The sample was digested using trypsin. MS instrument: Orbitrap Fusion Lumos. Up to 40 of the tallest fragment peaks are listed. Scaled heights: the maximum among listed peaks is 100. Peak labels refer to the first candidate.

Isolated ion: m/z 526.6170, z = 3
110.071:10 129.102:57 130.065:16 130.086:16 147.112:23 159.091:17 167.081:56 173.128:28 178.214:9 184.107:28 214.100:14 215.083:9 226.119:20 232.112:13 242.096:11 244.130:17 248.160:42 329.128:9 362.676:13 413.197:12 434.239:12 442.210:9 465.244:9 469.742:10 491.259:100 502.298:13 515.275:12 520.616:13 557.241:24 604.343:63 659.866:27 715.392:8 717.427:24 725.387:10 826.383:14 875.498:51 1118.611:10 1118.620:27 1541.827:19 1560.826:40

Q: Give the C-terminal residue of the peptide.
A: Lysine (K).

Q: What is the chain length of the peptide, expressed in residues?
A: 14 residues in total.

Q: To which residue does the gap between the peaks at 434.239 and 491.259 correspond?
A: The separation is 57.020, consistent with glycine (G) at residue mass 57.021.

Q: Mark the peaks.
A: 147.112: y1 +K; 248.160: y2 +T; 434.239: y3 +W; 491.259: y4 +G; 604.343: y5 +I; 717.427: y6 +L; 875.498: y8 +GT; 502.298: y9^2 +K; 1118.620: y10 +D; 659.866: y12^2 +SI; 725.387: y13^2 +M; 129.102: y1-H2O; 130.086: y1-NH3; 242.096: b2-H2O; 329.128: b3-H2O; 442.210: b4-H2O; 557.241: b5-H2O; 232.112: a2; 520.616: precursor-H2O^3; 244.130: int(DK); 159.091: imm W

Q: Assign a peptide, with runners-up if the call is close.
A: QMSIDKGTLIGWTK
ID confidence: firm

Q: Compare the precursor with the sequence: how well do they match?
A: The expected m/z is 526.6167, making the error +0.5 ppm.

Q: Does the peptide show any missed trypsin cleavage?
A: Missed after K6; count 1.

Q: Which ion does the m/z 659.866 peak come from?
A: What appears at m/z 659.866 is y12^2, namely the last 12 residues (SIDKGTLIGWTK), charge 2+.